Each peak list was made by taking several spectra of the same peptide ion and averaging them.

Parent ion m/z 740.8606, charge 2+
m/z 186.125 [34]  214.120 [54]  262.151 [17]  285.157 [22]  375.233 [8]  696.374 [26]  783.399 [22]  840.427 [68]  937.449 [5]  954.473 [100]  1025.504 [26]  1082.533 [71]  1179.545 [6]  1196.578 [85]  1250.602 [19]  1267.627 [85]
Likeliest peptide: NVANGANGSGTYISR (prob. 99%)
Elemental formula: C60H97N21O23 | Theoretical neutral mass: 1479.7066 Da | Order not shown by the fragments: N1-V2, G10-Y12, S14-R15
Annotated peaks: 262.151 y2; 375.233 y3; 696.374 y6; 783.399 y7; 840.427 y8; 954.473 y9; 1025.504 y10; 1082.533 y11; 1196.578 y12; 1267.627 y13; 214.120 b2; 285.157 b3; 937.449 y9-NH3; 1179.545 y12-NH3; 1250.602 y13-NH3; 186.125 a2

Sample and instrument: The biological material was derived from Zea mays. Note that fragmentation was by CID.